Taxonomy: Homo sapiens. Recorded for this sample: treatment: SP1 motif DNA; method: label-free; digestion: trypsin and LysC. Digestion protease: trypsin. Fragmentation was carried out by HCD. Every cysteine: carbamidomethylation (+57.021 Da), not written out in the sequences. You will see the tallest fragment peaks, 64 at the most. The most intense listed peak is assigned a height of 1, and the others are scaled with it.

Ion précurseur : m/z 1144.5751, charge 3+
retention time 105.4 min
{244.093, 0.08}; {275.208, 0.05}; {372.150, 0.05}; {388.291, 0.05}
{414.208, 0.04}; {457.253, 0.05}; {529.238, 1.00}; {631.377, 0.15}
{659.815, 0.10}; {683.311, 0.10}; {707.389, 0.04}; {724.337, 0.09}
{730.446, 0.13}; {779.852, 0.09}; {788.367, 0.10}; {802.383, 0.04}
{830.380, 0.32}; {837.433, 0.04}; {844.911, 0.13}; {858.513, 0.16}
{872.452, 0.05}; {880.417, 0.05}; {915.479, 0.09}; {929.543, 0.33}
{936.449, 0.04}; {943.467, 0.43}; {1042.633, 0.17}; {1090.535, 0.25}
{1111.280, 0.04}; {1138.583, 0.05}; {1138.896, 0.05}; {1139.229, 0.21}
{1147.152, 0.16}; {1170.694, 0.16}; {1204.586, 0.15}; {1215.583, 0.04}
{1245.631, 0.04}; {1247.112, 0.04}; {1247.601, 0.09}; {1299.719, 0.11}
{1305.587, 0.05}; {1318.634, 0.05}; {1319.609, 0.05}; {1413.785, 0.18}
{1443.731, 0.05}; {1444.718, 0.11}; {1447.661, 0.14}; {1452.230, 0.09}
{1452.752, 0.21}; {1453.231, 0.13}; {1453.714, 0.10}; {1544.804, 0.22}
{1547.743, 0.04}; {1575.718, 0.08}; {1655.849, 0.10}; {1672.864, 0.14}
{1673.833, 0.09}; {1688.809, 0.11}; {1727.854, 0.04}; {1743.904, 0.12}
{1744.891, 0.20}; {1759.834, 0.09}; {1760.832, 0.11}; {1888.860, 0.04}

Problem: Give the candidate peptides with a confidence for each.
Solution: RGAEDPGFIFNNEQLAQMNEQLAQVNELKK (firm)

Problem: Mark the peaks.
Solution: 244.09 = internal-NE, 275.21 = y2+, 372.15 = internal-NEQ, 388.29 = y3+, 414.21 = b4+, 529.24 = b5+, 631.38 = y5+, 659.82 = b12++, 683.31 = b7+, 707.39 = y12++, 724.34 = b13++, 730.45 = y6+, 779.85 = b14-NH3++, 788.37 = b14++, 802.38 = a8+, 830.38 = b8+, 844.91 = b15++, 858.51 = y7+, 872.45 = y15++, 880.42 = b16++, 929.54 = y8+, 943.47 = b9+, 1042.63 = y9+, 1090.54 = b10+, 1138.58 = precursor-H2O+++, 1138.90 = precursor-NH3+++, 1170.69 = y10+, 1204.59 = b11+, 1299.72 = y11+, 1318.63 = b12+, 1413.79 = y12+, 1443.73 = y25-NH3++, 1447.66 = b13+, 1452.23 = y25++, 1544.80 = y13+, 1575.72 = b14+, 1655.85 = y14-NH3+, 1672.86 = y14+, 1688.81 = b15+, 1743.90 = y15+, 1759.83 = b16+, 1760.83 = b16+ isotope

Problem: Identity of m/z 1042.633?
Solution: At m/z 1042.633: y9+, corresponding to the last 9 residues (LAQVNELKK), charge 1+.